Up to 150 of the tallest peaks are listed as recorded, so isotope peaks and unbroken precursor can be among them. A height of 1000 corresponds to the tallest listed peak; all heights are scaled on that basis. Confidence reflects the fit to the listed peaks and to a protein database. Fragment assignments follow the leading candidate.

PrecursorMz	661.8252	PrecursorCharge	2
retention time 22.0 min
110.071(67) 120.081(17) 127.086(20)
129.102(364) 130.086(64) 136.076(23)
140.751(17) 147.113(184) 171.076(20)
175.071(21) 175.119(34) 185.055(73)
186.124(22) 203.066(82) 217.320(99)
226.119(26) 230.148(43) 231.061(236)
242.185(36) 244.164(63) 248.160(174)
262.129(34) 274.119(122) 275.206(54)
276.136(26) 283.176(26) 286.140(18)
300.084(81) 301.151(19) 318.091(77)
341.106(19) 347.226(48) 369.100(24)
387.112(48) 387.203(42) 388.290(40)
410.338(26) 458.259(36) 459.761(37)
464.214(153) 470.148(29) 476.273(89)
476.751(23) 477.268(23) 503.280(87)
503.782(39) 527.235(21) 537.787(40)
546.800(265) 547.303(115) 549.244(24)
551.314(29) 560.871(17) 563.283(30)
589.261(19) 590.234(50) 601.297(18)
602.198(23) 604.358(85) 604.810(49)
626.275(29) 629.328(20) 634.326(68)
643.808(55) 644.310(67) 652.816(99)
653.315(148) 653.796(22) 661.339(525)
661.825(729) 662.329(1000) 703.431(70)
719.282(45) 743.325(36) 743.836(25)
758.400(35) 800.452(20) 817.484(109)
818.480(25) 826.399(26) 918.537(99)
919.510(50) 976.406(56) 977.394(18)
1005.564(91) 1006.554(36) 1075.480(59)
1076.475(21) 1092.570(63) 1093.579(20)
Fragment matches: 147.113 y1, 248.160 y2, 347.226 y3, 476.273 y4, 604.358 y5, 703.431 y6, 817.484 y7, 918.537 y8, 459.761 y8++, 1005.564 y9, 503.280 y9++, 1092.570 y10, 546.800 y10++, 231.061 b2, 318.091 b3, 719.282 b7, 976.406 b9, 1075.480 b10, 129.102 y1-H2O, 130.086 y1-NH3, 230.148 y2-H2O, 458.259 y4-H2O, 800.452 y7-NH3, 537.787 y10-H2O++, 300.084 b3-H2O, 387.112 b4-H2O, 602.198 b6-H2O, 203.066 a2, 652.816 p-H2O++, 653.315 p-NH3++, 661.825 p++, 175.071 int SS, 503.782 y9++ isotope, 547.303 y10++ isotope, 662.329 p++ isotope, 1076.475 b10 isotope, 1093.579 y10 isotope
Peptide matches:
#1 DDSSTNVKEVTK: 99%
Mods: none
Chemical formula: C53H91N15O24
Monoisotopic mass: 1321.6361 Da
Mass error: -0.2 ppm
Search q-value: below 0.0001
Measured neutral mass: 1321.636 Da
Order taken from the database: none

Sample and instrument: Organism: Mus musculus. Experimental condition: strain: NRAS-mutated mouse melanoma cells; material: cultured melanoma cells; medium: HAM F-12 with 10% fetal bovine serum; extract: anti-ARAF immunoprecipitation, on-bead tryptic digest. The protein sample was treated with trypsin for digestion. Instrument = Q Exactive HF-X; fragmentation = HCD.